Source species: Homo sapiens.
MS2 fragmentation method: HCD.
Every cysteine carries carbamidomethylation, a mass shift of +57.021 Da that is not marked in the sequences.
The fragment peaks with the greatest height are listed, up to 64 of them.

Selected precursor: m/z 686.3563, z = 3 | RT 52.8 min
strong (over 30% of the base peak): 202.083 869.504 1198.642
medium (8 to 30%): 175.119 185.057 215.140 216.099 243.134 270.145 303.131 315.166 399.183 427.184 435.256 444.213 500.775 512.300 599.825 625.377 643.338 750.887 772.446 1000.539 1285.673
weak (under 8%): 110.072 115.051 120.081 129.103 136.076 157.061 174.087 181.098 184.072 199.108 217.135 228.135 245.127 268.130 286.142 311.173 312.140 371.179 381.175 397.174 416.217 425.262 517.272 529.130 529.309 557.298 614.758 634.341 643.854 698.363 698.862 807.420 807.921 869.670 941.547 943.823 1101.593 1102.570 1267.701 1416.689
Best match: SNLEISQSPTMPFLSLHR
Chance of being right: 99%
Modifications: none; Share of listed intensity explained: 86%; Protein match: TIR domain-containing adapter molecule 1 (TICAM1, Q8IUC6); Species: Homo sapiens; Measured neutral mass: 2056.047 Da; Residues the ladder does not order: S1-N2, S6-Q7, L16-H17
Interpreted peaks: {"immonium H": 110.07, "immonium F": 120.08, "a2": 174.09, "y1": 175.12, "internal PT-H2O": 181.10, "b2-H2O": 184.07, "b2-NH3": 185.06, "internal PT": 199.11, "b2": 202.08, "internal LE-CO": 215.14, "internal SQ": 216.10, "internal PF-CO": 217.14, "internal NL": 228.14, "internal LE": 243.13, "internal PF": 245.13, "internal SPT-H2O": 268.13, "internal SPT": 286.14, "internal SQS": 303.13, "b3": 315.17, "a4": 416.22, "y3": 425.26, "b4-NH3": 427.18, "y7²⁺": 435.26, "b4": 444.21, "y8²⁺": 500.78, "y4": 512.30, "b5": 557.30, "y10²⁺": 599.83, "y5": 625.38, "y11-H2O²⁺": 634.34, "y11²⁺": 643.34, "y12-H2O²⁺": 698.36, "y12-NH3²⁺": 698.86, "y13²⁺": 750.89, "y6": 772.45, "y14²⁺": 807.42, "y14²⁺ M+1": 807.92, "y7": 869.50, "y8": 1000.54, "y9": 1101.59, "y10": 1198.64, "y11": 1285.67}